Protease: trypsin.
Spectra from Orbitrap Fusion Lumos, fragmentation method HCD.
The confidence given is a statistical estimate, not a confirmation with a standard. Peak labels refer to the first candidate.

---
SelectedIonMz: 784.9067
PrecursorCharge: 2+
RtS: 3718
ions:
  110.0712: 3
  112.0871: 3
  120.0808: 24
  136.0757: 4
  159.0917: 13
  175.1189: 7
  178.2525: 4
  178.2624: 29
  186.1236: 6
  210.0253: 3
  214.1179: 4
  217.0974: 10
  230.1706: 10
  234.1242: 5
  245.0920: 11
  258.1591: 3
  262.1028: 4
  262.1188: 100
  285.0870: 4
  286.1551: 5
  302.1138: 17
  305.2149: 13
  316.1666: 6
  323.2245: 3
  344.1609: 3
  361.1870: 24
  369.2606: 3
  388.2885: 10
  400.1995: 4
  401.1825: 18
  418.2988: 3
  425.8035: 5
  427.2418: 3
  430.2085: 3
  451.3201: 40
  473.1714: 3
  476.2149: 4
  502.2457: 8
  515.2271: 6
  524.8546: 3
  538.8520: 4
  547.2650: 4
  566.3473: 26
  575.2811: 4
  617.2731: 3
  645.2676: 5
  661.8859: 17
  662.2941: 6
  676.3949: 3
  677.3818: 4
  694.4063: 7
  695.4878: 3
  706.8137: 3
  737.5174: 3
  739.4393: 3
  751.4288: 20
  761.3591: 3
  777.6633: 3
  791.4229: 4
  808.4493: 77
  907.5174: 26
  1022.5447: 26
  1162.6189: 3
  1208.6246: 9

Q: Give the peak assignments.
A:
120.0808 → immonium F
159.0917 → immonium W
186.1236 → internal NV-CO
214.1179 → internal NV
234.1242 → a(2)+
245.0920 → b(2)-NH3+
258.1591 → internal VW-CO
262.1188 → b(2)+
286.1551 → internal VW
302.1138 → internal WD
305.2149 → whole tag
344.1609 → b(3)-NH3+
361.1870 → b(3)+
400.1995 → internal NVW
401.1825 → internal VWD
451.3201 → y(1)+
515.2271 → internal NVWD
547.2650 → b(4)+
566.3473 → y(2)+
645.2676 → b(5)-NH3+
662.2941 → b(5)+
676.3949 → y(3)-H2O+
677.3818 → y(3)-NH3+
694.4063 → y(3)+
751.4288 → y(4)+
761.3591 → b(6)+
791.4229 → y(5)-NH3+
808.4493 → y(5)+
907.5174 → y(6)+
1022.5447 → y(7)+
1208.6246 → y(8)+

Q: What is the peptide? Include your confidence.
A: FNVWDVGGQDK[+304.2071]
ID confidence: confident
Could also be: nothing close

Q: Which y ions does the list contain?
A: y1, y2, y3, y4, y5, y6, y7 and y8.

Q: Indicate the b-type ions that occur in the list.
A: b2, b3, b4, b5 and b6.

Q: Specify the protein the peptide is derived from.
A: ADP-ribosylation factor 6 (Arf6, P62331), residues 59 to 69.